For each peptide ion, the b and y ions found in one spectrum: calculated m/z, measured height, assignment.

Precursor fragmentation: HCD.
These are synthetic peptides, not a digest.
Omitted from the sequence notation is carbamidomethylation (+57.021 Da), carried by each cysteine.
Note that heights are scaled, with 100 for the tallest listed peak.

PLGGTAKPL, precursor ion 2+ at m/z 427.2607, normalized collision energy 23
132.102 1 y1
211.144 46 b2
229.155 56 y2
268.166 6 b3
325.187 3 b4
357.250 5 y3
361.713 12 b8^2+
378.734 3 y8^2+
426.235 4 b5
428.287 3 y4
497.272 8 b6
529.334 3 y5
586.356 5 y6
625.367 33 b7
643.377 100 y7
756.461 35 y8

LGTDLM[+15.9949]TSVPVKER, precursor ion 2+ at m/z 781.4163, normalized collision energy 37
171.113 9 b2
175.119 29 y1
272.160 8 b3
304.162 10 y2
387.187 26 b4
432.257 12 y3
500.271 5 b5
628.378 100 y5
727.446 16 y6
814.478 37 y7
915.526 69 y8
1062.561 19 y9
1175.645 4 y10

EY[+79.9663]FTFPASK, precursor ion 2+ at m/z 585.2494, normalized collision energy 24
147.113 3 y1
234.145 7 y2
305.182 7 y3
373.080 7 b2
402.235 100 y4
520.148 3 b3
549.303 22 y5
621.196 3 b4
650.351 14 y6
768.264 2 b5
797.419 15 y7
1040.449 1 y8

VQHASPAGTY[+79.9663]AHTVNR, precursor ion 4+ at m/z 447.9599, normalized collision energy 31
175.119 13 y1
228.134 2 b2
262.135 9 b5^2+
289.162 12 y2
310.661 30 b6^2+
313.672 8 y5^2+
349.191 6 y6^2+
365.193 17 b3
388.230 19 y3
422.859 28 y11^3+
436.230 12 b4
470.705 27 y7^2+
489.278 52 y4
521.229 32 y8^2+
523.262 42 b5
549.740 100 y9^2+
585.259 51 y10^2+
626.337 38 y5
633.785 21 y11^2+
677.301 2 y12^2+
697.374 26 y6
940.404 13 y7
1098.473 6 y9
1169.510 2 y10

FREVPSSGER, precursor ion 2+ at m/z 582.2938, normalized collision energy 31
175.119 63 y1
304.177 18 b2
316.654 4 y6^2+
433.219 12 b3
508.760 12 y9^2+
532.288 26 b4
535.247 6 y5
632.300 100 y6
716.373 5 b6
731.368 35 y7
803.405 5 b7
860.426 70 b8
989.469 54 b9

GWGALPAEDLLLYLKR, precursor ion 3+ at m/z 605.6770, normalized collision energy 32
175.119 7 y1
244.108 26 b2
301.130 13 b3
303.214 4 y2
372.167 7 b4
416.298 6 y3
485.251 4 b5
579.361 14 y4
581.845 4 y9^2+
617.364 5 y10^2+
665.890 100 y11^2+
692.445 18 y5
722.432 14 y12^2+
757.951 1 y13^2+
786.461 11 y14^2+
805.529 15 y6
918.614 7 y7
1033.641 9 y8
1162.683 10 y9
1233.720 8 y10
1330.773 16 y11

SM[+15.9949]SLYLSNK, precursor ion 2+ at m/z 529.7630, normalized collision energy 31
147.113 8 y1
235.075 53 b2
261.156 18 y2
322.107 17 b3
348.188 44 y3
435.191 4 b4
461.272 32 y4
486.247 3 y8^2+
598.254 2 b5
624.335 51 y5
737.419 19 y6
824.451 100 y7